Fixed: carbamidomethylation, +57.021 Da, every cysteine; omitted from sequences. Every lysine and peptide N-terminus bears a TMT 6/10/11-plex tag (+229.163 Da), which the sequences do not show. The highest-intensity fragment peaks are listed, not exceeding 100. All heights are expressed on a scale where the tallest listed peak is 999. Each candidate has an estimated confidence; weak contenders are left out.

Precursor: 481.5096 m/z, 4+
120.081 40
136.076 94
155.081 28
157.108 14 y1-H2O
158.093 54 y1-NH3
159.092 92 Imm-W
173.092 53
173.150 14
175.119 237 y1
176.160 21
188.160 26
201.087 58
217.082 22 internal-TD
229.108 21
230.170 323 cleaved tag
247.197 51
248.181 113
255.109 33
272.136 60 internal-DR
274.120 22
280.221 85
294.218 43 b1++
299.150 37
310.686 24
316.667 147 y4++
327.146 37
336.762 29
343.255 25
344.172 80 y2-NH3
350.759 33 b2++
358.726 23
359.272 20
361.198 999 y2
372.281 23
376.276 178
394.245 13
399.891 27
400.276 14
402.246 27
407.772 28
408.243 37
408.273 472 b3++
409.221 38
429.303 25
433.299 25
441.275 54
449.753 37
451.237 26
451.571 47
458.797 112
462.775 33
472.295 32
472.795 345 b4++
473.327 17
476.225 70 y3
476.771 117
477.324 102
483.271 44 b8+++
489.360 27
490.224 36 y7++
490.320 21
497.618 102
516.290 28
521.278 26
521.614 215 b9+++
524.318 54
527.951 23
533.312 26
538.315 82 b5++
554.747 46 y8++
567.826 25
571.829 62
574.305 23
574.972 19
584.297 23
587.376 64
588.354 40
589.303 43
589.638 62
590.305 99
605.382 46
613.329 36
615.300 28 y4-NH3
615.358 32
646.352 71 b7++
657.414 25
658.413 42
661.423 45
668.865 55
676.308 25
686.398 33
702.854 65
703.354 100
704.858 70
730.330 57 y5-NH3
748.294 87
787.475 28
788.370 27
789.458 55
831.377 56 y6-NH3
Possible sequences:
#1 KLDEMTDRDWR (prob. 0.99)
PTMs: only the fixed ones
Molecular formula: C77[13C]8H137N21[15N]2O25S
Theoretical neutral mass: 1922.0086 Da
Error: +0.4 ppm
Share of listed intensity explained: 52%
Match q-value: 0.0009
Protein match: Probable ATP-dependent RNA helicase DDX23 (DDX23, Q9BUQ8)
Neutral mass: 1922.009 Da
Order taken from the database: T6-D7

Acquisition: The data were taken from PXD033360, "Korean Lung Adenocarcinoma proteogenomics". Species: Homo sapiens. Proteogenomic study of lung adenocarcinoma in never-smokers lacking EGFR and ALK alterations, integrating genome, transcriptome and TMT-based proteome and phosphoproteome of tumors and adjacent normal tissue. Tumors were classified into proliferation, immune, angiogenesis and metabolism subgroups with distinct outcomes. Each run is one high-pH fraction of a TMT 10-plex set mixing several patients' samples. Conditions of this sample: material: lung tissue; clinical group: never-smoker lung adenocarcinoma without EGFR or ALK alteration; extract: tryptic peptides, high-pH reversed-phase fraction, global proteome; fraction: 17. The protease used was trypsin. Fragmentation was carried out by HCD, with Q Exactive as the instrument.